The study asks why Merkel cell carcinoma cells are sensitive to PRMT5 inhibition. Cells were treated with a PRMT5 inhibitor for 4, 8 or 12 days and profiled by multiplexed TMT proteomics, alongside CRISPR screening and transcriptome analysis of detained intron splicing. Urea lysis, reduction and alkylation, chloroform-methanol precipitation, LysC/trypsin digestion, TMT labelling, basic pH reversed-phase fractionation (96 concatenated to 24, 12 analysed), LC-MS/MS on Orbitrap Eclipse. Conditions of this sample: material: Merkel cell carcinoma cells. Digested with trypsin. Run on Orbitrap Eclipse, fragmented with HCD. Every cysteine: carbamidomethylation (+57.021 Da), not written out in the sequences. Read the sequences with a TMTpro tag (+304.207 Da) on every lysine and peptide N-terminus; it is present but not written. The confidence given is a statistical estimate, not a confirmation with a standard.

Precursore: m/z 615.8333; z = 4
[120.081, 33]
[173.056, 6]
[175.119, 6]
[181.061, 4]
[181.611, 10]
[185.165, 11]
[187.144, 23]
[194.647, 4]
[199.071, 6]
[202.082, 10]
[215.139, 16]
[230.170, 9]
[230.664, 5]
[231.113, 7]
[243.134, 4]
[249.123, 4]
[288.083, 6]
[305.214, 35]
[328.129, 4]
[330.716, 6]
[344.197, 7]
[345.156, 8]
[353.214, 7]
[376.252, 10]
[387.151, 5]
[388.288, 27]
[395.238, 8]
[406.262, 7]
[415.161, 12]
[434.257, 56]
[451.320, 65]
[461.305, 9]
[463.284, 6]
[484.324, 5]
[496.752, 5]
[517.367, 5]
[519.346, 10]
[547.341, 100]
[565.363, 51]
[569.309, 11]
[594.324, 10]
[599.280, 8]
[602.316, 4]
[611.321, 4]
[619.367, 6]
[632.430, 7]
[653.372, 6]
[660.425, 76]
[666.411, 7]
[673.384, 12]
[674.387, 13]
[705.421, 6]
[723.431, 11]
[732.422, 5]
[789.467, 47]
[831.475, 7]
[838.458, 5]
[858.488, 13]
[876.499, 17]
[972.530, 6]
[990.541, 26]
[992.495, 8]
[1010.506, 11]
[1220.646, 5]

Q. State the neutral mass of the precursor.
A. 2459.304 Da, which is the difference m/z − 1.00728 multiplied by 4.

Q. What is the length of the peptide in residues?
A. The peptide has 17 residues.

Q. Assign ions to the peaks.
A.
ion	m/z
immonium F	120.081
GD internal	173.056
TL-CO internal	187.144
SN internal	202.082
TL internal	215.139
FT-H2O internal	231.113
LE internal	243.134
FT internal	249.123
GDD internal	288.083
whole tag	305.214
y(4)-H2O++	353.214
VGDD internal	387.151
a(1)	406.262
b(1)	434.257
y(1)	451.320
y(7)-H2O++	496.752
a(2)	519.346
b(2)	547.341
y(2)	565.363
a(3)	632.430
b(3)	660.425
y(3)	666.411
y(4)-H2O	705.421
y(4)	723.431
b(4)	789.467
y(5)	838.458
b(5)-H2O	858.488
b(5)	876.499
b(6)-H2O	972.530
b(6)	990.541
y(7)-H2O	992.495
y(7)	1010.506
b(8)-H2O	1220.646

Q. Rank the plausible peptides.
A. ELLESNFTLVGDDGTNK
How sure: secure, 99%

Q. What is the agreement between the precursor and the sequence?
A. Computed m/z 615.8333, giving 0.0 ppm error.

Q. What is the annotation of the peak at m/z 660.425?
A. m/z 660.425 is labelled b(3), which refers to the first 3 residues (ELL), charge 1+.

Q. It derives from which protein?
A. PAT complex subunit CCDC47 (CCDC47, Q96A33), residues 173 to 189.